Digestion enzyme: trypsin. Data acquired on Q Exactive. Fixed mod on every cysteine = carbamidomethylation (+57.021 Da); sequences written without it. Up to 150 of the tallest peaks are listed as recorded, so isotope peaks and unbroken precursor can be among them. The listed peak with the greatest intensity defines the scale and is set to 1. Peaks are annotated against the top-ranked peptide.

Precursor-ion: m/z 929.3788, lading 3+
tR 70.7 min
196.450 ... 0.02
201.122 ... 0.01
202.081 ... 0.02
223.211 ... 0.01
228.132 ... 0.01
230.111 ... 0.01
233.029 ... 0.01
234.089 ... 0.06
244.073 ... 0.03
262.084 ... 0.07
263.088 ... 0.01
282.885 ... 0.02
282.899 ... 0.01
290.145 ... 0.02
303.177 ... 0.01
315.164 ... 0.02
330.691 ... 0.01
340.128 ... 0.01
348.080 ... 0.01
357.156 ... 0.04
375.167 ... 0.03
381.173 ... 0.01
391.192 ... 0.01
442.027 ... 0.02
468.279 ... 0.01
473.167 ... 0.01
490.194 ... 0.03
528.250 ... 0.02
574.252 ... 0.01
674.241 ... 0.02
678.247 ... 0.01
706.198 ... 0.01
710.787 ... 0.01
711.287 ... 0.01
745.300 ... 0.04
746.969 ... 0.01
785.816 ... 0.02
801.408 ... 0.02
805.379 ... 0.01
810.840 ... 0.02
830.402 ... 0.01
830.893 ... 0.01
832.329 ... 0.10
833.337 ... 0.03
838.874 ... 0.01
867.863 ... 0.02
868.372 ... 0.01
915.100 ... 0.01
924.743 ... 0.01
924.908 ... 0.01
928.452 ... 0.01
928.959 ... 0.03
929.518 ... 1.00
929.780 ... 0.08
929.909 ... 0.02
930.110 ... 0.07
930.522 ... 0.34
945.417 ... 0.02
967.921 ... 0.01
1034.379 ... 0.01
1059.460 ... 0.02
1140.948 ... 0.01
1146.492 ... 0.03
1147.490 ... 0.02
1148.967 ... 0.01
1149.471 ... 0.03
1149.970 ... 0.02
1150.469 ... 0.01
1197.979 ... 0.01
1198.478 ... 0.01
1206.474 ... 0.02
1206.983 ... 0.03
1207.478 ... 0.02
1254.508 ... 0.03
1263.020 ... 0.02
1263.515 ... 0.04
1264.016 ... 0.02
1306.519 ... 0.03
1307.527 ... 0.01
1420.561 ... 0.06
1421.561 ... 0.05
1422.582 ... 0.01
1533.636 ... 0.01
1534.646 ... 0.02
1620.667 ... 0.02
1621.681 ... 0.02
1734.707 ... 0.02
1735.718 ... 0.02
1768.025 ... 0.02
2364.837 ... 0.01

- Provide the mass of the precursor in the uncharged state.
  Neutral mass = 3 × (m/z − 1.00728) = 2785.115 Da.

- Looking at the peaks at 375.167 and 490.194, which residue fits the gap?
  Delta = 115.027; match: aspartate (D) (residue mass 115.027).

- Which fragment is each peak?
  y2 +DR 290.145
y3 +T 391.192
y4 +H 528.250
y6 +GC 745.300
y7 +S 832.329
y8 +I 945.417
y9 +N 1059.460
y10 +S 1146.492
y11 +C 1306.519
y12 +N 1420.561
y12^2+ 710.787
y13 +L 1533.636
y14 +S 1620.667
y14^2+ 810.840
y15 +N 1734.707
y15^2+ 867.863
y17^2+ +SL 967.921
y20^2+ +SDC 1148.967
y21^2+ +D 1206.474
y22^2+ +L 1263.020
b2 +CT 262.084
b3 +L 375.167
b4 +D 490.194
y22-NH3^2+ 1254.508
b2-H2O 244.073
b3-H2O 357.156
b6-H2O 674.241
b9-H2O 1034.379
a2 234.089
SL internal 201.122
NS internal 202.081
LN internal 228.132
SLN internal 315.164
b2 isotope 263.088
y12^2+ isotope 711.287
y7 isotope 833.337
y15^2+ isotope 868.372
y10 isotope 1147.490
y20^2+ isotope 1149.471
y20^2+ 2nd isotope 1149.970
y20^2+ 3rd isotope 1150.469
y21^2+ isotope 1206.983
y21^2+ 2nd isotope 1207.478
y22^2+ isotope 1263.515
y22^2+ 2nd isotope 1264.016
y11 isotope 1307.527
y12 isotope 1421.561
y13 isotope 1534.646
y14 isotope 1621.681
y15 isotope 1735.718

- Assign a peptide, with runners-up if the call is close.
  CTLDSDCSLNSLNCSNISGCHTDR
ID confidence: very strong, 99%
Also possible: n/a

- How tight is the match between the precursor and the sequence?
  The computed m/z is 929.3793; the error is therefore -0.5 ppm.